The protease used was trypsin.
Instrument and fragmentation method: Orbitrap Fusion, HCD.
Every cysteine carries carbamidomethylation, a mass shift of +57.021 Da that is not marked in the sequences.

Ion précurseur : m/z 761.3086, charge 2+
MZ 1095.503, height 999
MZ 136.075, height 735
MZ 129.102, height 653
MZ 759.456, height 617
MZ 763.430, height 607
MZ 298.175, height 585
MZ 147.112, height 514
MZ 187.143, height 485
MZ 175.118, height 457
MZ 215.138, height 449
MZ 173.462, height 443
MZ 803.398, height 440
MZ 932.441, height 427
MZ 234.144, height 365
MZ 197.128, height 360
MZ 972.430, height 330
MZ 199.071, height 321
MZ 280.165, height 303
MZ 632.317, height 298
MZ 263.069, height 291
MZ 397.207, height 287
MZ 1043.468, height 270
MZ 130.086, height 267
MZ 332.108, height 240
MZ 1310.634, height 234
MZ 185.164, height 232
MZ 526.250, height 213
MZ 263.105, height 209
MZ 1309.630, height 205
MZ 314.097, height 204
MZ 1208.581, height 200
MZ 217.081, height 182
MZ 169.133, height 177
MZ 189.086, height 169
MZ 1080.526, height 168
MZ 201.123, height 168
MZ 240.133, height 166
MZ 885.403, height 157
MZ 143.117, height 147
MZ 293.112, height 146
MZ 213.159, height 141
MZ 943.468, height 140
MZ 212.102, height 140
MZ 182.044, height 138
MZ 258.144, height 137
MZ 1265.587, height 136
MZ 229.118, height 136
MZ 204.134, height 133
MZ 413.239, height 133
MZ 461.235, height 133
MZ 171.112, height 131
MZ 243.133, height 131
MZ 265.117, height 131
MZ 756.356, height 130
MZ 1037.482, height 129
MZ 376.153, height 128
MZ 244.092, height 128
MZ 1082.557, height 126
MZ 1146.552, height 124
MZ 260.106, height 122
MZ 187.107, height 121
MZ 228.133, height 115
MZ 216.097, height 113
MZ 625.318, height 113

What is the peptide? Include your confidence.
* DTDM[Oxidation]ASEMVEYSK (99%)

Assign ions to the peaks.
136.075 is Imm-Y | 129.102 is y1-H2O | 147.112 is y1 | 234.144 is y2 | 972.430 is y8 | 199.071 is b2-H2O | 397.207 is y3 | 1043.468 is y9 | 130.086 is y1-NH3 | 332.108 is b3 | 526.250 is y4 | 314.097 is b3-H2O | 217.081 is b2 | 189.086 is a2 | 885.403 is y7 | 756.356 is y6 | 625.318 is y5

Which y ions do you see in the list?
y1, y2, y3, y4, y5, y6, y7, y8 and y9.

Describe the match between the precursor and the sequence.
From the calculated m/z, 761.3078, an error of +1.0 ppm follows.

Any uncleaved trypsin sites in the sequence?
None.

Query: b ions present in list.
b2 and b3.